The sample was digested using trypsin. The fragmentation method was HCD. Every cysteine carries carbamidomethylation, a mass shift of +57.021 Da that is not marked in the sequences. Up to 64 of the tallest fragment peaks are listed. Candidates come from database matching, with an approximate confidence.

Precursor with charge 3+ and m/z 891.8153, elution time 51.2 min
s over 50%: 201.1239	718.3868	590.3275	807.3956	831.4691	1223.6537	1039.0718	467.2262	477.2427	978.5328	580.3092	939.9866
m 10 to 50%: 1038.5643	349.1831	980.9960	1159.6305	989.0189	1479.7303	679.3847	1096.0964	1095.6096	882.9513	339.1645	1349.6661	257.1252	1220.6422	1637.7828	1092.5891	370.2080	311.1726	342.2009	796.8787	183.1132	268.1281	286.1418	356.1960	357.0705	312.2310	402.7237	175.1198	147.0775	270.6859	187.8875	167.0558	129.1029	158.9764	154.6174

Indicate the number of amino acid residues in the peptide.
Its length is 24 residues.

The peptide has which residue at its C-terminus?
Arginine, written R.

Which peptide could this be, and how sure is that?
EVGAQLVVIKSAEEQNFLQLQSSR
Conf.: near certain

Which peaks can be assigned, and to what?
a2: 201.1239
y6: 718.3868
y5: 590.3275
y7: 831.4691
y18²⁺ iso1: 1039.0718
b5-H2O: 467.2262
y4: 477.2427
y8: 978.5328
b6-H2O: 580.3092
y18²⁺: 1038.5643
y3: 349.1831
y17²⁺: 989.0189
b7-H2O: 679.3847
y15²⁺: 882.9513
b4-H2O: 339.1645
y11: 1349.6661
int GAQ: 257.1252
y10: 1220.6422
y9: 1092.5891
int QLQ: 370.2080
b3-H2O: 268.1281
b3: 286.1418
int VGAQ: 356.1960
int LVV: 312.2310
y1: 175.1198

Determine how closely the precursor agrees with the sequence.
The m/z calculates to 891.8117, so the error is +4.0 ppm.